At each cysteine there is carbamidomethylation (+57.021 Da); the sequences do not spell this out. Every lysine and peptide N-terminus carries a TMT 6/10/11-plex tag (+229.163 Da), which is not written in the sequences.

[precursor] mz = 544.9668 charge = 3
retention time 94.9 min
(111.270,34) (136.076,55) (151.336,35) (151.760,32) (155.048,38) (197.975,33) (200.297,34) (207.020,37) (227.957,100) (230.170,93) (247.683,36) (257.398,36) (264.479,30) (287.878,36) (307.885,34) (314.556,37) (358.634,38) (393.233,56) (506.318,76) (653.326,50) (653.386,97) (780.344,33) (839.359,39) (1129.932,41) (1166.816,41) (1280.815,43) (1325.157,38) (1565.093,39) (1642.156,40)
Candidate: YIFVIDYISDR
Posterior probability: 90%
Error: +1.5 ppm | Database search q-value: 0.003 | Measured neutral mass: 1631.879 Da | Stretches of unproven order: V4-D6, Y7-R11
Peak annotations: 136.076 is immonium Y; 230.170 is intact tag; 393.233 is b1+; 506.318 is b2+; 653.326 is y5+; 653.386 is b3+

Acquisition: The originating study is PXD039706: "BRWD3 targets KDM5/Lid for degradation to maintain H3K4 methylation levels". The sample was obtained from Drosophila melanogaster. Conditions of this sample: material: embryos; time: 18-24 h after egg laying; extract: anti-HA immunoprecipitation; mixed conditions: BRWD3-HA IP and Oregon-R control IP, 3 replicates each. Protein cleavage by trypsin. The peptide ions were fragmented by HCD; the mass spectrometer was Orbitrap Fusion.